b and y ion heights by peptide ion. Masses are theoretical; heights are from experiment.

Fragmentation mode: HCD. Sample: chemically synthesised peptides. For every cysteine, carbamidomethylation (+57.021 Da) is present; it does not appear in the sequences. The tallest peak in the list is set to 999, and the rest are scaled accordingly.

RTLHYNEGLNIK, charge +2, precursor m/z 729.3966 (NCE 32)
147.113	320	y(1)
258.156	30	b(2)
260.197	190	y(2)
371.240	90	b(3)
374.240	170	y(3)
393.206	70	b(6)^2
457.728	130	b(7)^2
486.238	579	b(8)^2
487.324	20	y(4)
508.299	200	b(4)
542.780	340	b(9)^2
544.345	110	y(5)
599.802	999	b(10)^2
656.344	200	b(11)^2
671.362	140	b(5)
673.388	40	y(6)
785.405	90	b(6)
787.431	50	y(7)
914.448	130	b(7)
950.494	50	y(8)
971.469	110	b(8)
1084.553	200	b(9)
1087.553	20	y(9)
1198.596	290	b(10)
1301.685	20	y(11)
1311.680	50	b(11)

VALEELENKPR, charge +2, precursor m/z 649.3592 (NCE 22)
171.113	170	b(2)
272.172	300	y(2)
284.197	130	b(3)
400.267	100	y(3)
413.239	140	b(4)
507.764	160	y(8)^2
514.310	290	y(4)
564.306	999	y(9)^2
599.825	390	y(10)^2
643.352	210	y(5)
655.366	90	b(6)
756.436	180	y(6)
784.409	160	b(7)
885.479	360	y(7)
1014.521	270	y(8)
1026.547	210	b(9)
1127.605	100	y(9)

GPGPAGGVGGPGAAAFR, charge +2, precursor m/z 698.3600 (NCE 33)
155.081	190	b(2)
175.119	80	y(1)
212.103	100	b(3)
309.156	40	b(4)
322.187	50	y(2)
380.193	200	b(5)
393.224	50	y(3)
437.214	120	b(6)
464.262	60	y(4)
494.236	70	b(7)
592.320	20	y(6)
592.812	320	y(14)^2
593.304	270	b(8)
621.323	90	y(15)^2
650.326	30	b(9)
669.849	210	y(16)^2
689.373	310	y(7)
707.347	10	b(10)
746.394	240	y(8)
803.416	999	y(9)
902.484	240	y(10)
959.506	430	y(11)
1016.527	739	y(12)
1087.564	230	y(13)
1184.617	100	y(14)
1241.639	410	y(15)

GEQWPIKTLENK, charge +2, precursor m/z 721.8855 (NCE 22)
261.156	500	y(2)
315.130	999	b(3)
628.854	500	y(10)^2
942.562	999	y(8)

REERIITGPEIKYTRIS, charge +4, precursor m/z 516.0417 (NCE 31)
106.050	20	y(1)
286.151	40	b(2)
320.177	20	y(5)^2
375.235	10	y(3)
384.224	120	y(6)^2
440.766	150	y(7)^2
476.283	110	y(4)
478.270	190	b(8)^2
505.287	20	y(8)^2
526.796	40	b(9)^2
529.295	30	b(13)^3
582.325	10	y(10)^2
591.317	999	b(10)^2
592.672	30	y(15)^3
632.848	50	y(11)^2
639.346	470	y(5)
647.859	250	b(11)^2
689.390	10	y(12)^2
711.907	40	b(12)^2
767.441	100	y(6)
880.525	10	y(7)

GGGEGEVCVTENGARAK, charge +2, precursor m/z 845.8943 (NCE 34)
115.050	20	b(2)
147.113	50	y(1)
172.072	60	b(3)
218.150	20	y(2)
301.114	140	b(4)
374.251	50	y(3)
445.288	40	y(4)
487.178	70	b(6)
502.310	120	y(5)
553.275	60	y(10)^2
586.247	70	b(7)
602.809	60	y(11)^2
616.353	210	y(6)
695.841	110	y(13)^2
745.395	220	y(7)
746.277	40	b(8)
760.362	30	y(14)^2
788.873	50	y(15)^2
817.384	50	y(16)^2
846.443	709	y(8)
945.511	370	y(9)
1105.542	999	y(10)
1204.610	500	y(11)
1333.653	70	y(12)
1390.674	160	y(13)
1473.639	30	b(15)

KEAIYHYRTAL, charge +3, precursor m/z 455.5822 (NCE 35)
132.102	240	y(1)
203.139	70	y(2)
258.145	90	b(2)
304.187	30	y(3)
329.182	60	b(3)
371.698	40	b(6)^2
380.709	939	y(6)^2
442.266	90	b(4)
453.229	60	b(7)^2
460.288	260	y(4)
462.240	390	y(7)^2
518.782	110	y(8)^2
531.280	10	b(8)^2
554.301	200	y(9)^2
605.329	90	b(5)
618.822	220	y(10)^2
623.351	999	y(5)
742.388	20	b(6)
760.410	549	y(6)
905.452	20	b(7)
923.473	410	y(7)
1036.557	40	y(8)